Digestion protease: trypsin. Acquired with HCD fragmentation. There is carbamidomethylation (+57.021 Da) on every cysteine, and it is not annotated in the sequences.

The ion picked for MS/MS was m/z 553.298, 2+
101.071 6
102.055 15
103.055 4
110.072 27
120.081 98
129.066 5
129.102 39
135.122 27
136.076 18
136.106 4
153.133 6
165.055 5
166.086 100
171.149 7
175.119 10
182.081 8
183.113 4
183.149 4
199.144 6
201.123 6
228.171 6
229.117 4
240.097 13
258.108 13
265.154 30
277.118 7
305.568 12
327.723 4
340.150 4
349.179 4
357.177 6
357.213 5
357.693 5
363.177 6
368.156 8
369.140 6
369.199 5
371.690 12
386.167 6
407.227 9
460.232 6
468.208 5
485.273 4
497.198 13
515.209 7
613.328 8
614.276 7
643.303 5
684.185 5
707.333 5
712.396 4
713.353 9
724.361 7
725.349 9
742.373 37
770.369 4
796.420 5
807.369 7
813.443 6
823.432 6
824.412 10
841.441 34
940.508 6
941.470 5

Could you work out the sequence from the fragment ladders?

The 2+ precursor at m/z 553.298 corresponds to a neutral mass of 1104.581 Da.

Reading from the N-terminal end, the b series starts at a proton (1.007):
b2 228.171: +227.164 = possibly K + V
b3 357.213: +129.042 = E
b4 485.273: +128.060 = Q
b5 613.328: +128.055 = Q
b6 742.373: +129.045 = E
b7 841.441: +99.068 = V
b8 940.508: +99.067 = V
Taking water and the last b ion from MH+ leaves 147.07 = F

Sequence with mass gaps: [227.164]EQQEVVF.

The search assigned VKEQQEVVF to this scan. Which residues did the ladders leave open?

VK accounts for the 227.164 gap (calc. 227.163).
Its calculated mass is 1104.582 Da, and the precursor gives 1104.581.

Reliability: 98%
Peaks accounted for: 166.086 -> y1, 265.154 -> y2, 228.171 -> b2, 357.213 -> b3, 485.273 -> b4, 613.328 -> b5, 742.373 -> b6, 371.690 -> b6++, 841.441 -> b7, 940.508 -> b8, 724.361 -> b6-H2O, 725.349 -> b6-NH3, 363.177 -> b6-NH3++, 823.432 -> b7-H2O, 824.412 -> b7-NH3, 813.443 -> a7, 171.149 -> int. VV-CO, 199.144 -> int. VV, 201.123 -> int. EV-CO, 229.117 -> int. EV, 240.097 -> int. EQ-H2O, 258.108 -> int. EQ, 357.177 -> int. QEV, 368.156 -> int. EQQ-H2O, 386.167 -> int. EQQ, 515.209 -> int. EQQE, 101.071 -> Imm-Q, 102.055 -> Imm-E, 120.081 -> Imm-F